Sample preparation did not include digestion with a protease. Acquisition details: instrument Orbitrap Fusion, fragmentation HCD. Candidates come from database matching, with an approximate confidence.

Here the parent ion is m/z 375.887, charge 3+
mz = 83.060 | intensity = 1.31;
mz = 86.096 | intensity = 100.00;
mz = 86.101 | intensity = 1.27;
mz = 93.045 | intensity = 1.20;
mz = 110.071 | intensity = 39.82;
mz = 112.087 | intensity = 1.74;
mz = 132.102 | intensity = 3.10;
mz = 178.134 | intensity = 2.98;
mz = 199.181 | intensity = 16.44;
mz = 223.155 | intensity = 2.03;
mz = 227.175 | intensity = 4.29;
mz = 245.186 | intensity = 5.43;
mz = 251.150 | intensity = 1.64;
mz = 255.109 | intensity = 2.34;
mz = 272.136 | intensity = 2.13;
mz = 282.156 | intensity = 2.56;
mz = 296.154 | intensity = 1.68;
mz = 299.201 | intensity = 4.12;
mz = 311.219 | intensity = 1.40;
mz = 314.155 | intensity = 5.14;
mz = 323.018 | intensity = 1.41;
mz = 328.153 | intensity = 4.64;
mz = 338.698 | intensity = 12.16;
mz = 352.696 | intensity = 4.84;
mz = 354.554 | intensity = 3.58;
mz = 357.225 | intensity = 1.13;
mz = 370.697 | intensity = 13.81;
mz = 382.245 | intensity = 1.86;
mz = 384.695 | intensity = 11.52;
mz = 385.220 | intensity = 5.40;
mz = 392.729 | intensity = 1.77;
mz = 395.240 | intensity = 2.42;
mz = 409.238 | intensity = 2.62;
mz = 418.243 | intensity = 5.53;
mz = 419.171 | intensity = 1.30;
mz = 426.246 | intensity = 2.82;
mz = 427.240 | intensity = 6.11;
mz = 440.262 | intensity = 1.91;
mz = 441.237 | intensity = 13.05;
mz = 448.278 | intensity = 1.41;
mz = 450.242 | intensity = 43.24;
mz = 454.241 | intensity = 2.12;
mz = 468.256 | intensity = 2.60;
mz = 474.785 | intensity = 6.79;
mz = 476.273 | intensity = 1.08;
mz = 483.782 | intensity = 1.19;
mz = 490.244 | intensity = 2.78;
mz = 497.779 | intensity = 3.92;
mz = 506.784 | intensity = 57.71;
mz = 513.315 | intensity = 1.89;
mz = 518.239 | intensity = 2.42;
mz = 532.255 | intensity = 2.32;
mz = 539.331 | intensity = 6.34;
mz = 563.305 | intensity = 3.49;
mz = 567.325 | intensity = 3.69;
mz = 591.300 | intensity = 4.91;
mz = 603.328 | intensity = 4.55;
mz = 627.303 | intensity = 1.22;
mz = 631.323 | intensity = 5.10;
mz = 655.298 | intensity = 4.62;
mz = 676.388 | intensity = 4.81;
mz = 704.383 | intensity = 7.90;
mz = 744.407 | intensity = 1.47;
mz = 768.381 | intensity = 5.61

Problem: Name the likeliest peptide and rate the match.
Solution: LLDRM[+15.9949]VHLL
Estimated probability: 99%
Close rivals: none

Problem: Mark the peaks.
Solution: immonium L/I at 86.096; y8²⁺ at 506.784; y7²⁺ at 450.242; immonium H at 110.071; a2 at 199.181; b7²⁺ at 441.237; y8-CH4SO²⁺ at 474.785; y7-CH4SO²⁺ at 418.243; y2 at 245.186; LDR internal at 385.220; b2 at 227.175; b8²⁺ at 497.779; precursor-CH4SO³⁺ at 354.554; y1 at 132.102; DRM[+15.9949]V internal at 518.239; LDRM[+15.9949] internal at 532.255; DR internal at 272.136; HL-CO internal at 223.155; y3 at 382.245; y6²⁺ at 392.729; immonium R-NH3 at 112.087; HL internal at 251.150; b6 at 744.407; DRM[+15.9949] internal at 419.171